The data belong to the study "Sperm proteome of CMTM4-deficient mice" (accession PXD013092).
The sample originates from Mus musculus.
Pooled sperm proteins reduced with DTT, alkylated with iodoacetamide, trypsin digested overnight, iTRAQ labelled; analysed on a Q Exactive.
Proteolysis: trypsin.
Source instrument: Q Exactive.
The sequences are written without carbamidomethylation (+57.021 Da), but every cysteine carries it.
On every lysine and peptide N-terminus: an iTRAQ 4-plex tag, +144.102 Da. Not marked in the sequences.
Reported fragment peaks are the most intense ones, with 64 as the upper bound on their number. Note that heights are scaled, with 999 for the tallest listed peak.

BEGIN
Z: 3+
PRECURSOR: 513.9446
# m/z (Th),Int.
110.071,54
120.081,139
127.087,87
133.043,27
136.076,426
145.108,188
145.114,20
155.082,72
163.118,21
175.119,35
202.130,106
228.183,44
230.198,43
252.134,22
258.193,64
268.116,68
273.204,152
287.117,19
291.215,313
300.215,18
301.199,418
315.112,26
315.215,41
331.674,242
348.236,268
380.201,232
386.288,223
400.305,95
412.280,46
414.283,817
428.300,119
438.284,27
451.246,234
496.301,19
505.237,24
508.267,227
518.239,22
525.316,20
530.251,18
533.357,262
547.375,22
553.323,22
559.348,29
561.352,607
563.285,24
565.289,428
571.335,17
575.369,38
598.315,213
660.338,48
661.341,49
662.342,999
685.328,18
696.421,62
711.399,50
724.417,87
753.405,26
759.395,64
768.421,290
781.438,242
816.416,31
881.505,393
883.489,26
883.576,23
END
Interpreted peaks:
- y1 +K, 291.215
- y2 +G, 348.236
- y3 +C, 508.267
- y4 +G, 565.289
- y5 +P, 662.342
- y5++, 331.674
- y6 +P, 759.395
- y6++, 380.201
- y7 +G, 816.416
- b1 +G, 202.130
- b2 +V, 301.199
- b3 +L, 414.283
- b4 +F, 561.352
- b5 +Y, 724.417
- b6 +G, 781.438
- y11-NH3++, 661.341
- a2, 273.204
- a3, 386.288
- a4, 533.357
- a5, 696.421
- internal GP-CO, 127.087
- internal GP, 155.082
- internal GPP, 252.134
- internal PGC, 315.112
- imm(F), 120.081
- imm(C(cam)), 133.043
- imm(Y), 136.076
- intact tag, 145.108
Putative peptide: GVLFYGPPGCGK
Confidence: 99%
Calculated monoisotopic mass: 1538.8159 Da
Precursor error: -2.6 ppm
Share of listed intensity explained: 75%
Bond coverage: 11 of 11
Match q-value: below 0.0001
Species: Mus musculus
Precursor neutral mass: 1538.812 Da
Order not fixed by the main ion series: none